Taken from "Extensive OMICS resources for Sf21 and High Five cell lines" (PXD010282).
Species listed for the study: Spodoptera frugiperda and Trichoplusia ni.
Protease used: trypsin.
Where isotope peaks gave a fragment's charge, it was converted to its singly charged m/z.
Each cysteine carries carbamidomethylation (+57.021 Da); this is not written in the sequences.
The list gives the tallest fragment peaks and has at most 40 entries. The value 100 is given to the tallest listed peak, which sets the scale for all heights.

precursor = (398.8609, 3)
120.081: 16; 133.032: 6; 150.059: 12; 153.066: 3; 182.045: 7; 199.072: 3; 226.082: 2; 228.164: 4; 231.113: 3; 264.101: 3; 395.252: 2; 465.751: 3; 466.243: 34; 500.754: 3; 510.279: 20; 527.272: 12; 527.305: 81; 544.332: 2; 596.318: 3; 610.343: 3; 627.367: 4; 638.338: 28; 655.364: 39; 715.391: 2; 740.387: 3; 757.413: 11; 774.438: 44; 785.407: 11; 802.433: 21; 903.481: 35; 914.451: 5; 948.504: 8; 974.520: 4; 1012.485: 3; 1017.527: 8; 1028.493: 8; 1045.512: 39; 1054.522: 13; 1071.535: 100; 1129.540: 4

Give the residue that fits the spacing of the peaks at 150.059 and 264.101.
Here the gap is 114.042, a match for asparagine (N) with its residue mass of 114.043.

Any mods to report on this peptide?
No, none to report.

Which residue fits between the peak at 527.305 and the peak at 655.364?
The gap is 128.059, which matches glutamine (Q), residue mass 128.059.

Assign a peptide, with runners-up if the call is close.
- RRVDQFENM [99%]

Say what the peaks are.
120.081	Imm-F
150.059	y1
264.101	y2
395.252	b3-17
466.243	b7^2+
510.279	b4-17
527.305	b4
627.367	a5
638.338	b5-17
655.364	b5
774.438	a6
785.407	b6-17
802.433	b6
914.451	b7-17
1017.527	a8
1028.493	b8-17
1045.512	b8

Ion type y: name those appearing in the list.
y1 and y2.